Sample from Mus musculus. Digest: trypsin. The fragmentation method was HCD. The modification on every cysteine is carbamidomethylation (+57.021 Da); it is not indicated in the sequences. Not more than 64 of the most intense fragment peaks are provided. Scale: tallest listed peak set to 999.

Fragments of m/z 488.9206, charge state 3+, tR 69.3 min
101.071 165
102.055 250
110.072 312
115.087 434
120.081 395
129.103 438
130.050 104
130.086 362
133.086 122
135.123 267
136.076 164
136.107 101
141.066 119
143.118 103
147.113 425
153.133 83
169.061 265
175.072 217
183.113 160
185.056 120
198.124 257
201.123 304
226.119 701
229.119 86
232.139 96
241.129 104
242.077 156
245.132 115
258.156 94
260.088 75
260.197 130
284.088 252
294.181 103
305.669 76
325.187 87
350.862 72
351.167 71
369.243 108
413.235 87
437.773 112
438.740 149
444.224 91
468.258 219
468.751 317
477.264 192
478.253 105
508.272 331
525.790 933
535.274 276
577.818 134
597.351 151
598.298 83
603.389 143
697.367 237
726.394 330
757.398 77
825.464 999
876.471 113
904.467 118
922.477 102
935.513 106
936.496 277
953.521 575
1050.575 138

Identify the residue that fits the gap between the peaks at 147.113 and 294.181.
Gap 147.068: phenylalanine (F), residue mass 147.068.

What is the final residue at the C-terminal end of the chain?
K (lysine).

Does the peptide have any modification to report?
The answer is no.

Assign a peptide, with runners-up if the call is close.
- EGDLPQVERFFK | almost certain

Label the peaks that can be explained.
  147.113 y1
  294.181 y2
  597.351 y4
  726.394 y5
  825.464 y6
  413.235 y6++
  953.521 y7
  477.264 y7++
  1050.575 y8
  525.790 y8++
  129.103 y1-H2O
  130.086 y1-NH3
  935.513 y7-H2O
  936.496 y7-NH3
  468.258 y7-H2O++
  468.751 y7-NH3++
  169.061 b2-H2O
  284.088 b3-H2O
  102.055 a1
  198.124 int(PQ-CO)
  201.123 int(DL-CO)
  226.119 int(PQ)
  229.119 int(DL)
  325.187 int(PQV)
  757.398 int(PQVERF)
  101.071 Imm-Q
  120.081 Imm-F

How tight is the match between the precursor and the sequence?
Computed m/z 488.9209, giving -0.6 ppm error.

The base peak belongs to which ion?
The ion at m/z 825.464 is y6, corresponding to the last 6 residues (VERFFK), charge 1+.